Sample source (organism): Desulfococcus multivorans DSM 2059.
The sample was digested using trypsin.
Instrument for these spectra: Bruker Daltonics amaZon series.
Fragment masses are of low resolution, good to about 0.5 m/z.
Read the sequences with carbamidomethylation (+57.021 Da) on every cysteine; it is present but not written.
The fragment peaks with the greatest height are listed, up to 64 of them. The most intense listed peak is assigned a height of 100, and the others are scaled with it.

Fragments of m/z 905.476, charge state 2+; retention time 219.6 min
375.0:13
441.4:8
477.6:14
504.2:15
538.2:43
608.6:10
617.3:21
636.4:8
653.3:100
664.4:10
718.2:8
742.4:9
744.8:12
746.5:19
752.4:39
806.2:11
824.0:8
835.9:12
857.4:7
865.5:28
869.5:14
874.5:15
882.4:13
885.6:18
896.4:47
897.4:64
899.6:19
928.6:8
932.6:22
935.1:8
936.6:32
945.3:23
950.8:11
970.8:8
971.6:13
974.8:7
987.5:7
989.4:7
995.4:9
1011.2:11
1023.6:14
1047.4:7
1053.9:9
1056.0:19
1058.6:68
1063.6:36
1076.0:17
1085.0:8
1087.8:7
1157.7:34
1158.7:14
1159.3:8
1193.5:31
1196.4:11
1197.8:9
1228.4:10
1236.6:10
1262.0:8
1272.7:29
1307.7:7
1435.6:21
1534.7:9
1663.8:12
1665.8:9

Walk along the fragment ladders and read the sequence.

The precursor's neutral mass is 1808.937 Da, given m/z 905.476 and charge 2+.

We read the y series from the C-terminus, starting from water plus a proton (19.018):
y ion 538.2: +519.2 = residues left unassigned
y ion 653.3: +115.1 = D
y ion 752.4: +99.1 = V
y ion 865.5: +113.1 = L/I
y ion 936.6: +71.1 = A
y ion 1193.5: +256.9 = a gap that may be A + W, or C(+57.02) + P, or E + K/Q, or R + T (this step gives no order)
Subtracting the last y ion from MH+: 616.4 = residues left unassigned

Take a proton (1.007) as the start and read the b series from the N-terminus:
b ion 504.2: +503.2 = residues left unassigned
b ion 617.3: +113.1 = L/I
b ion 746.5: +129.2 = E
b ion 874.5: +128.0 = K/Q
b ion 1058.6: +184.1 = a gap that may be A + L/I, or P + S (this step gives no order)
b ion 1157.7: +99.1 = V
b ion 1272.7: +115.0 = D
b ion 1435.6: +162.9 = Y
b ion 1534.7: +99.1 = V
b ion 1663.8: +129.1 = E
The whole peptide (MH+ - H2O) lies 128.1 above the last b ion, matching K/Q

From these steps alone: [503.2]LE(K/Q)ALVDYVE(K/Q). I and L are not distinguished.

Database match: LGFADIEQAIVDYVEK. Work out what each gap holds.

503.2: LGFAD, 503.238 by calculation
Peptide mass: 1808.920 Da (calculated).

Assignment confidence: confident
Assigned peaks: 504.2 b5 | 538.2 y4 | 617.3 b6 | 636.4 y5-NH3 | 653.3 y5 | 746.5 b7 | 752.4 y6 | 857.4 b8-NH3 | 865.5 y7 | 874.5 b8 | 896.4 p-H2O^2+ | 897.4 p-NH3^2+ | 928.6 b9-NH3 | 936.6 y8 | 1047.4 y9-NH3 | 1058.6 b10 | 1157.7 b11 | 1158.7 b11 iso1 | 1193.5 y10 | 1272.7 b12 | 1435.6 b13 | 1534.7 b14 | 1663.8 b15